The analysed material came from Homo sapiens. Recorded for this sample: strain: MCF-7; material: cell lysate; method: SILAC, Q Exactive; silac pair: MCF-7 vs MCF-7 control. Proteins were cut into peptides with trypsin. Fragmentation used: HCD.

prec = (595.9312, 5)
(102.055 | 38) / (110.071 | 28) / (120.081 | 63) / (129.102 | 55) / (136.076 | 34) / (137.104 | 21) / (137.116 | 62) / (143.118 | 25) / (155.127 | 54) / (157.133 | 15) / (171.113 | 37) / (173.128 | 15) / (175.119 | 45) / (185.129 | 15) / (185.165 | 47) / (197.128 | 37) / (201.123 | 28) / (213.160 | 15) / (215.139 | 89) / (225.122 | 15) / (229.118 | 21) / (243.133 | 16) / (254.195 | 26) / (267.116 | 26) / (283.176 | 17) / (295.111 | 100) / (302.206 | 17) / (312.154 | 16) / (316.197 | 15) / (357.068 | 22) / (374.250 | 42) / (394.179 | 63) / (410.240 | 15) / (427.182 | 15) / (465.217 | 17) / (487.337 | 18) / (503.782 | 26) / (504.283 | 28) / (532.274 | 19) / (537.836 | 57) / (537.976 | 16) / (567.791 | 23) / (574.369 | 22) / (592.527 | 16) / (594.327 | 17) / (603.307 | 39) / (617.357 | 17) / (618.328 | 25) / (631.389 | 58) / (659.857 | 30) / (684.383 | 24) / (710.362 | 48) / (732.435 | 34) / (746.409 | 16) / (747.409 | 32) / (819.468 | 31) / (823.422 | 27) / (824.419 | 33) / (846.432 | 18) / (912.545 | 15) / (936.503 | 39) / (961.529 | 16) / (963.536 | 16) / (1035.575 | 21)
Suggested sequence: ELSDIAHRIVAPGKGILAADESTGSIAKR
Assignment confidence: 90%
Next best: none
Modifications: none; Formula: C128H219N39O42; Calculated monoisotopic mass: 2974.6200 Da; Precursor error: -0.1 ppm; Explained intensity: 34%; Cleavages seen: 12 of 28; Residues whose order the peaks leave open: E1-L2, S3-I16, D20-E21, A27-K28
Explained peaks: 102.055 a1 | 110.071 Imm-H | 175.119 y1 | 215.139 a2 | 225.122 b2-H2O | 243.133 b2 | 283.176 internal-PGK | 312.154 b3-H2O | 316.197 y6^2 | 374.250 y3 | 410.240 y8^2 | 427.182 b4-H2O | 487.337 y4 | 532.274 y10^2 | 567.791 y11^2 | 574.369 y5 | 592.527 parent-NH3^5 | 594.327 b11-H2O^2 | 603.307 y12^2 | 631.389 y6 | 659.857 y13^2 | 732.435 y7 | 819.468 y8